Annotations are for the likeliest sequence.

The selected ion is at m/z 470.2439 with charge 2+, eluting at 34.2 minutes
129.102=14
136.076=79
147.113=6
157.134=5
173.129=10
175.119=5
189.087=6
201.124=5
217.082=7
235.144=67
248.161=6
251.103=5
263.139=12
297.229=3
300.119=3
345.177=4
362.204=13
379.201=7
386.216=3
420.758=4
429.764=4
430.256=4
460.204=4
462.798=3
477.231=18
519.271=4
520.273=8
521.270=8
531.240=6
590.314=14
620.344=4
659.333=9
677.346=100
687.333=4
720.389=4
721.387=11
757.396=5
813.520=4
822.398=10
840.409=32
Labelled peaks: y1 at 147.11, y2 at 248.16, y3 at 362.20, y4 at 477.23, y5 at 590.31, y6 at 677.35, y7 at 840.41, b2 at 263.14, y1-H2O at 129.10, y3-NH3 at 345.18, y4-NH3 at 460.20, y6-H2O at 659.33, y7-H2O at 822.40, a2 at 235.14, internal-SI-CO at 173.13, internal-SI at 201.12, internal-YS at 251.10, immonium Y at 136.08
Interpretation: VYSIDNTK
Certainty: very high, 99%
Elemental formula: C41H66N10O15
Calculated mass: 938.4709 Da
Protein match: 1,3-beta-glucanosyltransferase PGA4 (PGA4, Q5AJY5)
Location: 80-87
Observed mass: 938.473 Da
Residues the ladder does not order: none

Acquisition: Derived from Candida albicans. Proteomic identification of proteins carried by extracellular vesicles isolated from 48-h biofilms of Candida albicans, used to study the vesicles' roles in caspofungin tolerance, biofilm detachment and proteolytic activity. The deposited run covers vesicles from strain SC5314. Experimental condition: strain: SC5314; material: biofilm-derived extracellular vesicles; medium: RPMI 1640 with HEPES; time: 48 h biofilm growth. Proteins were cut into peptides with trypsin. The data come from Q Exactive HF.